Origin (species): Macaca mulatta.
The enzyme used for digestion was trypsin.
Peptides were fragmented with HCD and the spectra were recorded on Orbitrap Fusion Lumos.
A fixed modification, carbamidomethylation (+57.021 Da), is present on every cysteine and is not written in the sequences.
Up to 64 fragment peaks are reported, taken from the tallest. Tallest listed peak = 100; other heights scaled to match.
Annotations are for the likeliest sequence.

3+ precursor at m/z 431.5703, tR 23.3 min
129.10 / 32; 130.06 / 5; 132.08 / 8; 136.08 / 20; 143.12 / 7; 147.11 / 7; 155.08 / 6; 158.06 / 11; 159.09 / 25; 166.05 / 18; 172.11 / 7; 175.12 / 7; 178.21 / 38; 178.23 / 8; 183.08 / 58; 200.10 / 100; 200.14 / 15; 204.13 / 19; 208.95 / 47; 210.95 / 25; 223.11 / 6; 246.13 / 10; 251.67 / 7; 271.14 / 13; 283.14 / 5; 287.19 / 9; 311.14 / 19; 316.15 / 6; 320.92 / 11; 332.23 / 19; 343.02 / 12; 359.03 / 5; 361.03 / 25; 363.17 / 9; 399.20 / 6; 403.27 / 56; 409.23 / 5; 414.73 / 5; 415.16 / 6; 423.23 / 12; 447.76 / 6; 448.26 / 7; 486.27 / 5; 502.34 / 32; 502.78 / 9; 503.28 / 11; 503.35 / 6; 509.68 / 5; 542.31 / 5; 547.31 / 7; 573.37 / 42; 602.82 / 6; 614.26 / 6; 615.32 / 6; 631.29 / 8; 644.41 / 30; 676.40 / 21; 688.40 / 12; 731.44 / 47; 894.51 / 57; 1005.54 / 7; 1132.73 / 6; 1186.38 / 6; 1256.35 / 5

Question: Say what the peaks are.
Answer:
ion	m/z
y1	147.11
y2	204.13
y3	332.23
y4	403.27
y5	502.34
y5(2+)	251.67
y6	573.37
y6(2+)	287.19
y7	644.41
y8	731.44
y9	894.51
y9(2+)	447.76
y11(2+)	547.31
b2	200.10
b3	271.14
b4	399.20
y1-H2O	129.10
y10-NH3	1005.54
y10-H2O(2+)	502.78
y10-NH3(2+)	503.28
y12-NH3(2+)	602.82
b2-NH3	183.08
b6-H2O	631.29
a2	172.11
AK internal	200.14
AQY internal	363.17
imm. Y	136.08
y9(2+)+i	448.26

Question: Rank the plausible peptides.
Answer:
#1 AQAQYSAAVAKGK (prob. 99%)

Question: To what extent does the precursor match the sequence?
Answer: The calculated value is m/z 431.5701, and the resulting error is +0.5 ppm.

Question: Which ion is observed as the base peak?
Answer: m/z 200.10 is assigned as b2, that is, the first 2 residues (AQ), charge 1+.